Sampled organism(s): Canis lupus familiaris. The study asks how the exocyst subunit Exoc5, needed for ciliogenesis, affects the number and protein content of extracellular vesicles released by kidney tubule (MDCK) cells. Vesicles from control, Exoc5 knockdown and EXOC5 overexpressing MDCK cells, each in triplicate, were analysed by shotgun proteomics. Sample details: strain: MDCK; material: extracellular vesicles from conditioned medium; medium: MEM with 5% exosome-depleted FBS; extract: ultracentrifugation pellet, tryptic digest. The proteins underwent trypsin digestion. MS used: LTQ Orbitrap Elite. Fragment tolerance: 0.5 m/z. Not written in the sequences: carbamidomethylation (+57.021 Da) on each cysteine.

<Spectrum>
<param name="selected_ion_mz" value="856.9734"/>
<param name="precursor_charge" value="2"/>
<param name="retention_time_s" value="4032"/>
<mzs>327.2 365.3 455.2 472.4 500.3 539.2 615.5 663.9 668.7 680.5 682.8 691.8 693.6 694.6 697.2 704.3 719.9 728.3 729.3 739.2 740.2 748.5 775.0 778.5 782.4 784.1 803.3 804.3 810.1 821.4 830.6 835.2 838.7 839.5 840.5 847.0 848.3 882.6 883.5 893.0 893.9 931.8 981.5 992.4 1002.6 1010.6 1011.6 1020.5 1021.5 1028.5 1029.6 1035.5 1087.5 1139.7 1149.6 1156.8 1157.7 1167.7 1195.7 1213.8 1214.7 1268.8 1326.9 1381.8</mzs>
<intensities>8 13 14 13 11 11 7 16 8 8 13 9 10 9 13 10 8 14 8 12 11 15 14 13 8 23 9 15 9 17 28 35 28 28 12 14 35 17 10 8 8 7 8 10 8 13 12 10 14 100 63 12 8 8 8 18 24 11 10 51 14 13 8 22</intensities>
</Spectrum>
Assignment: TGVELGKPTHFTINAK - almost certain
Elemental formula: C77H125N21O23
Explained intensity: 46%
Backbone bonds with an ion: 11 of 15
Precursor neutral mass: 1711.932 Da
What each peak is:
- a5, 472.4
- b5, 500.3
- y12^2, 663.9
- y6, 693.6
- b14^2, 748.5
- b8, 782.4
- y7, 830.6
- precursor-18^2, 848.3
- b10-18, 1002.6
- b10, 1020.5
- y9, 1028.5
- y9 M+1, 1029.6
- y10-17 or a11, 1139.7
- b11-18, 1149.6
- y10, 1156.8
- b11, 1167.7
- y11, 1213.8
- y11 M+1, 1214.7
- b12, 1268.8
- y12, 1326.9
- b13, 1381.8